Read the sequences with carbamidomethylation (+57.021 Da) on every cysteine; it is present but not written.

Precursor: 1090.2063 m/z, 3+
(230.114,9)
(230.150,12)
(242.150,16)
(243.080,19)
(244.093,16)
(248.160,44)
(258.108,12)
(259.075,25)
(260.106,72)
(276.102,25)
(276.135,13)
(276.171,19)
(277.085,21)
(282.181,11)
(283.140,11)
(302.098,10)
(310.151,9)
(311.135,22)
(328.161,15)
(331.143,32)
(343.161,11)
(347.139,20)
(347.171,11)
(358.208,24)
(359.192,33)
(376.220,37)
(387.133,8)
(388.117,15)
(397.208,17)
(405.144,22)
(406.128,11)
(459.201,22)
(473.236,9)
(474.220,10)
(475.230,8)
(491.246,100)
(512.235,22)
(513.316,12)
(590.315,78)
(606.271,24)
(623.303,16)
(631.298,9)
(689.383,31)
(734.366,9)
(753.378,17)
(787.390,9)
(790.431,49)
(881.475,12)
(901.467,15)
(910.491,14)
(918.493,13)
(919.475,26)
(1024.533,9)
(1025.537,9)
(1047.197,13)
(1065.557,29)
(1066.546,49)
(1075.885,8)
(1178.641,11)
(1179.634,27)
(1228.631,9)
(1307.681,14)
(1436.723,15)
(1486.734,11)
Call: MQAQFKPLADDLQAQM(ox)EQLFQTVVDQTK selected as M+1
Reliability: good, 90%
Matched intensity: 76%
Bond coverage: 16 of 27
Observed mass: 3267.597 Da (M+1 peak)
Explained peaks:
| m/z | ion |
|---|---|
| 230.11 | int(QT) |
| 230.15 | y_2-H2O |
| 242.15 | int(LQ) |
| 243.08 | b_2-NH3 |
| 244.09 | int(DQ) |
| 248.16 | y_2 |
| 258.11 | int(EQ) |
| 259.08 | int(M(ox)E-H2O) |
| 260.11 | b_2 |
| 276.10 | int(QM(ox)) |
| 276.14 | int(QF) |
| 276.17 | int(FK) |
| 277.09 | int(M(ox)E) |
| 282.18 | int(PLA) |
| 302.10 | int(ADD) |
| 328.16 | int(QAQ) |
| 331.14 | b_3 |
| 343.16 | int(VDQ) |
| 347.14 | int(AQM(ox)) |
| 347.17 | int(AQF) |
| 358.21 | y_3-H2O |
| 359.19 | y_3-NH3 |
| 376.22 | y_3 |
| 387.13 | int(QM(ox)E-H2O) |
| 397.21 | int(PLAD) |
| 405.14 | int(QM(ox)E) |
| 459.20 | b_4 |
| 473.24 | y_4-H2O |
| 474.22 | y_4-NH3 |
| 475.23 | int(QAQF) |
| 491.25 | y_4 |
| 512.24 | int(PLADD) |
| 590.32 | y_5 |
| 606.27 | b_5 |
| 623.30 | b_11²⁺ |
| 689.38 | y_6 |
| 734.37 | b_6 |
| 790.43 | y_7 |
| 901.47 | y_8-NH3 |
| 918.49 | y_8 |
| 1065.56 | y_9 |
| 1178.64 | y_10 |
| 1486.73 | b_13 |

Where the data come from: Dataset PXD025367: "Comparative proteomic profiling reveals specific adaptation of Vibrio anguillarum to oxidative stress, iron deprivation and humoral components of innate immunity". Cultures in LB with 2% salt (LBs20) at 25°C harvested at several OD600 values or grown in M9va with salmon serum; pellet and secretome separated, bead homogenization, TCA precipitation, trypsin digestion, nanoLC-MS/MS on Ultimate 3000 with Q Exactive. Conditions of this sample: organism: Vibrio anguillarum. The protease here was trypsin. The spectra come from Q Exactive, and fragmentation was by HCD.